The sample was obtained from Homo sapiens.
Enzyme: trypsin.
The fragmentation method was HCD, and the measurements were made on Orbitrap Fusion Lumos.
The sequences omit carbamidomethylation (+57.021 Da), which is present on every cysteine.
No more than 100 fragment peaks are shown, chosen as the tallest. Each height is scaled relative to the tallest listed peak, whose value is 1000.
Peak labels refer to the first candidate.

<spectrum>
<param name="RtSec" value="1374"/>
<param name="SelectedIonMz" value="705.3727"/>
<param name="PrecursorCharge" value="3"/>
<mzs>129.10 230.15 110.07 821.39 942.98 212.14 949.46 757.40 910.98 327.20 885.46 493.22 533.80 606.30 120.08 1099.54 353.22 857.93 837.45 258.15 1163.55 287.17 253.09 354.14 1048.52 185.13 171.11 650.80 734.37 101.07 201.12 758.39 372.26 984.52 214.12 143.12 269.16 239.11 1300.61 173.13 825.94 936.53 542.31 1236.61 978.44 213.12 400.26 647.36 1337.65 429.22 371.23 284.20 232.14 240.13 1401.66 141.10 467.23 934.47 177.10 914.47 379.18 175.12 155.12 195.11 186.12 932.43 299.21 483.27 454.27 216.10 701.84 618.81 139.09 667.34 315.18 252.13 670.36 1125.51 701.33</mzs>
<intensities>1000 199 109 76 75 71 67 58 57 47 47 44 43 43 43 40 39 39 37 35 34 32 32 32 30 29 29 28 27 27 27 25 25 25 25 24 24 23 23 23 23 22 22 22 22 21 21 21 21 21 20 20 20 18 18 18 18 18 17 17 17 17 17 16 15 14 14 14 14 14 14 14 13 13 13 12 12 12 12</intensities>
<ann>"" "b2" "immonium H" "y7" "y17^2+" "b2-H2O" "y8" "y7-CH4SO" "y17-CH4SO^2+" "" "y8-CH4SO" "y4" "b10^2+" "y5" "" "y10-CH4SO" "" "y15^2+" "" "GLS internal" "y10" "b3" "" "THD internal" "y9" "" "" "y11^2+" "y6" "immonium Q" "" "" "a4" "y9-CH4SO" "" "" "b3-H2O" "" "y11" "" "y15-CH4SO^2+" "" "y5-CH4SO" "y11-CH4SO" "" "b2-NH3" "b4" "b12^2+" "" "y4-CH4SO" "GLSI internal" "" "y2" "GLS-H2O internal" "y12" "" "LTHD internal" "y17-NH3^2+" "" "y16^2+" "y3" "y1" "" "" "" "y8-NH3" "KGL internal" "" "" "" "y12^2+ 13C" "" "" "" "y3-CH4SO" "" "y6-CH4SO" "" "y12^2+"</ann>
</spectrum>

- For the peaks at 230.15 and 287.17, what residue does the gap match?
  Observed 57.02, residue mass 57.02, matched to glycine (G).

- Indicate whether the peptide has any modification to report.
  Yes. Reportable: oxidation on M17.

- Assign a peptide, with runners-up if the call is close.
    TKGLSILTHDVQSQLNM(+15.99)GR, almost certain, 99%

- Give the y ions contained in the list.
  y1, y2, y3, y4, y5, y6, y7, y8, y9, y10, y11, y12, y15, y16 and y17.

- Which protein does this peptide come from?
  Talin rod domain-containing protein 1 (TLNRD1, Q9H1K6), residues 86 to 104.

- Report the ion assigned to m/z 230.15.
  m/z 230.15 is assigned as b2, that is, the first 2 residues (TK), charge 1+.